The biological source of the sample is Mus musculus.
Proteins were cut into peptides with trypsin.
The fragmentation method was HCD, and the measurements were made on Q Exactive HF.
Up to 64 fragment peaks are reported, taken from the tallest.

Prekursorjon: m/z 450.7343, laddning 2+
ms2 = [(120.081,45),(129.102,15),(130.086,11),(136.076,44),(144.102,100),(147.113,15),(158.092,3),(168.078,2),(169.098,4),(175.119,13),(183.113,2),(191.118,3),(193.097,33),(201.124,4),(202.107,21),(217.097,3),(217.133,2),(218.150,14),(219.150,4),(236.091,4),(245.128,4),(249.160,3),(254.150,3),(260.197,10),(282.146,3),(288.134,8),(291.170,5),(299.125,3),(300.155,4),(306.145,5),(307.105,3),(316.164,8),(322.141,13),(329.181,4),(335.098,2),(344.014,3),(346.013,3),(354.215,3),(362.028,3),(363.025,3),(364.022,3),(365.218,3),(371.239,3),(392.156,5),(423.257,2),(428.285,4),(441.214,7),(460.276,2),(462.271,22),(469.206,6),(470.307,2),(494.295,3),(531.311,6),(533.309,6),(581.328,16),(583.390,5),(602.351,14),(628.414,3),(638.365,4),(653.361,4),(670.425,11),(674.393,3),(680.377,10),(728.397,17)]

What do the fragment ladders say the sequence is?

The precursor at m/z 450.7343 with charge 2+ has a neutral mass of 899.454 Da.

The y ladder begins at 19.018 (water plus a proton) and is read from the C-terminus:
y1 147.113: +128.095 = K
y2 218.150: +71.037 = A
y3 365.218: +147.068 = F
y4 462.271: +97.053 = P
y5 533.309: +71.038 = A
y6 680.377: +147.068 = F
Remainder from the last y ion to MH+: 220.08 = a gap that fits G + Y (order open)

Combined: [gap 220.08]FAPFAK. These steps give only the mass of each gap.

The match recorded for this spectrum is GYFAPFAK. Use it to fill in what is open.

GY accounts for the 220.08 gap (calc. 220.085).
The peptide's calculated mass is 899.454 Da.

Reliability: confident
Matched peaks: 120.08 -> immonium F, 136.08 -> immonium Y, 193.10 -> a2, 462.27 -> y4, 129.10 -> y1-H2O, 147.11 -> y1, 218.15 -> y2, 130.09 -> y1-NH3, 680.38 -> y6, 316.16 -> int FAP, 533.31 -> y5, 201.12 -> y2-NH3, 365.22 -> y3